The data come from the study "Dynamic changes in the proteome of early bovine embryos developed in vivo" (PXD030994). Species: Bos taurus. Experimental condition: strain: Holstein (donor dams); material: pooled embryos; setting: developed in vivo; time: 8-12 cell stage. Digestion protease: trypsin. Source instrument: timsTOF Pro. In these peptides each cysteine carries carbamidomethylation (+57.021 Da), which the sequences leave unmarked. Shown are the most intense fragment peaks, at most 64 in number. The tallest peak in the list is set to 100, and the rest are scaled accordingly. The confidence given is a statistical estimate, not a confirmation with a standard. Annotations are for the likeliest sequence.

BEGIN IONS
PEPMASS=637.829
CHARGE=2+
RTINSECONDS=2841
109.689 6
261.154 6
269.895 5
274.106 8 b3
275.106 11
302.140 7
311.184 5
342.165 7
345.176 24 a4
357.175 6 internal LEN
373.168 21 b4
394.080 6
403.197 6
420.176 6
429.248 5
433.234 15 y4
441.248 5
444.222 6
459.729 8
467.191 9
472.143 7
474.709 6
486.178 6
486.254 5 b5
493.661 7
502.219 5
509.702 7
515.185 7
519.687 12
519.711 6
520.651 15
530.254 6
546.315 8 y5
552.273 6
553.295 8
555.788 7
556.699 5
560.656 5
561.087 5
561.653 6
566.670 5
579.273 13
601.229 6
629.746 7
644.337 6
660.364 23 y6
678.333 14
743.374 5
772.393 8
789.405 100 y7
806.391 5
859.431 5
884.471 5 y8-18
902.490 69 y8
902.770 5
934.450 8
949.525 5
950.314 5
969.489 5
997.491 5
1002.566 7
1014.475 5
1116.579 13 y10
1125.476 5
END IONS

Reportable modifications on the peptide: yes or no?
Nope.

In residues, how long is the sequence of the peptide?
The peptide is 12 residues long.

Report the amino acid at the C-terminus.
Lysine, written K.

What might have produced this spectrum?
- ASDVLENLTQGK | high, 99%

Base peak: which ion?
The peak at m/z 789.405 is y7: the last 7 residues (ENLTQGK), charge 1+.

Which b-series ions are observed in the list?
b3, b4 and b5.

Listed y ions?
y4, y5, y6, y7, y8 and y10.